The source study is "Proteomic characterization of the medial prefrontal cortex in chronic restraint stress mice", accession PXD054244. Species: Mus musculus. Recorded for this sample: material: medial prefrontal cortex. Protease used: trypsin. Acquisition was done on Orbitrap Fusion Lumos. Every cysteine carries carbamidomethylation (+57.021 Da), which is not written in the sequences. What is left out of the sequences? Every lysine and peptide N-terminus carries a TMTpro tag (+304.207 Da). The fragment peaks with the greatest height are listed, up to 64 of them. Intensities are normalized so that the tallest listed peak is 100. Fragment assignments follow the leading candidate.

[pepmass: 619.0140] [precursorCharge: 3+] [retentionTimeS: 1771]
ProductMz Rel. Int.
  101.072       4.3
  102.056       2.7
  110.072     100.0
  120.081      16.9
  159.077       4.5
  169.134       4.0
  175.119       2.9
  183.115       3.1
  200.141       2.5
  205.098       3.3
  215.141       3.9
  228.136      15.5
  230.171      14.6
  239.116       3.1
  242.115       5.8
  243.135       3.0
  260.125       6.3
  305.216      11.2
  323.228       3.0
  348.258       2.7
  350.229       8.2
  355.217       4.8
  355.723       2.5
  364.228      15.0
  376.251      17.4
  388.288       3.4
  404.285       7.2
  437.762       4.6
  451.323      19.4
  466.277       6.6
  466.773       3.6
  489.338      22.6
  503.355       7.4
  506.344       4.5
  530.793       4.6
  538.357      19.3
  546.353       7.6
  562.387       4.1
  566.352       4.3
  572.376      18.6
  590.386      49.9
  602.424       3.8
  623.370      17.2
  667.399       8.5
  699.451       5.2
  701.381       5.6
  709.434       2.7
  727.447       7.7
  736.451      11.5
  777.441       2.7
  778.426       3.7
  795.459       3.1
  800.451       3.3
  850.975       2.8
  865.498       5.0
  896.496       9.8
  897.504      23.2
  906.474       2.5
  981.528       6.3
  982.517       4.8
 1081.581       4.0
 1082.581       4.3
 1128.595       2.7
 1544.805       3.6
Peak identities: {"110.07": "imm. H", "590.39": "b3", "489.34": "b2", "451.32": "y1", "538.36": "y2", "572.38": "b3-H2O", "376.25": "b1", "120.08": "imm. F", "364.23": "b4²⁺", "305.22": "intact tag", "667.40": "y3", "727.45": "b4", "466.28": "b6²⁺", "981.53": "y6", "699.45": "a4", "355.22": "b4-H2O²⁺", "530.79": "b7²⁺", "437.76": "b5²⁺", "101.07": "imm. Q", "562.39": "a3", "215.14": "internal LT", "778.43": "y4-NH3", "205.10": "internal FG", "795.46": "y4", "239.12": "internal TH", "1128.60": "y7", "102.06": "imm. E", "348.26": "a1", "777.44": "y4-H2O", "709.43": "b4-H2O"}
Interpretation: ALTHFGEQESK
Match confidence: confident
Elemental formula: C70[13C]14H133N17[15N]4O25
Monoisotopic mass: 1854.0133 Da
Precursor mass error: +3.7 ppm
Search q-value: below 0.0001
Species: Mus musculus
Observed mass: 1854.020 Da
Order not fixed by the main ion series: none